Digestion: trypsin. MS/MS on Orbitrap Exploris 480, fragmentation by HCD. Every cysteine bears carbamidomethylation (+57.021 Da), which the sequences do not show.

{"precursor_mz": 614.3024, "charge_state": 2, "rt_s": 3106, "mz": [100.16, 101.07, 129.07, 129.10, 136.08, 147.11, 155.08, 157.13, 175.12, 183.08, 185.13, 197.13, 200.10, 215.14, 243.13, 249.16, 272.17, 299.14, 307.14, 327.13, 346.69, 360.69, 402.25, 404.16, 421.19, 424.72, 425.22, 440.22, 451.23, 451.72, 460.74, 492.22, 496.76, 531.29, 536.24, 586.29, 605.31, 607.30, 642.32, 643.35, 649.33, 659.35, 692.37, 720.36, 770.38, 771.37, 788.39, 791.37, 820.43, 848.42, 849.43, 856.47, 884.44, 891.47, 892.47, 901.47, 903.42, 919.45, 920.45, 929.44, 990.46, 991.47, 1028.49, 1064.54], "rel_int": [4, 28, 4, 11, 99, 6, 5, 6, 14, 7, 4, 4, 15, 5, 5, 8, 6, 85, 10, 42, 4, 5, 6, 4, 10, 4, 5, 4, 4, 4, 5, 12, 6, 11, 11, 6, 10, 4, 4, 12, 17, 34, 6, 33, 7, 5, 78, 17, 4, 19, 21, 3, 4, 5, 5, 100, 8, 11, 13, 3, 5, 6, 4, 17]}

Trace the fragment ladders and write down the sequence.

The precursor ion (m/z 614.3024, charge 2+) has a neutral mass of 1226.590 Da.

y ions: C-terminus first, starting mass water plus a proton (19.018):
y1 175.12: +156.10 = R
y3 402.25: +227.13 = tentatively A + R, or L/I + N, or Q + V, order unknown
y4 531.29: +129.04 = E
y5 659.35: +128.06 = Q
y6 788.39: +129.04 = E
y7 901.47: +113.08 = L/I
y8 1064.54: +163.07 = Y
Last y -> MH+ (whole peptide): 163.06 = Y

The b series goes from the N-terminus, and its starting value is a proton (1.007):
b2 327.13: +326.12 = perhaps Y + Y
b3 440.22: +113.09 = L/I

That gives YYLEQE{227.13}R; these steps do not settle the rest. Any L could be I.

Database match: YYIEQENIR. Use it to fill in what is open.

The gap of 227.13 is NI, calculated 227.127.
The peptide's calculated mass is 1226.593 Da.

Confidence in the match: near certain
Marked peaks: 901.47 -> y7 | 136.08 -> imm Y | 299.14 -> a2 | 788.39 -> y6 | 327.13 -> b2 | 659.35 -> y5 | 101.07 -> imm Q | 1064.54 -> y8 | 175.12 -> y1 | 531.29 -> y4 | 770.38 -> y6-18 | 402.25 -> y3 | 243.13 -> int IE | 215.14 -> int IE-28 | 771.37 -> y6-17 | 884.44 -> y7-17 | 440.22 -> b3 | 642.32 -> y5-17
Another precursor seems to contribute: YRSELAQAQADLANCK/3 at m/z 613.30, with 147.11 -> y1 | 307.14 -> y2 | 421.19 -> y3 | 492.22 -> y4 | 536.24 -> b4 | 605.31 -> y5 | 649.33 -> b5 | 791.37 -> y7 | 848.42 -> b7 | 990.46 -> y9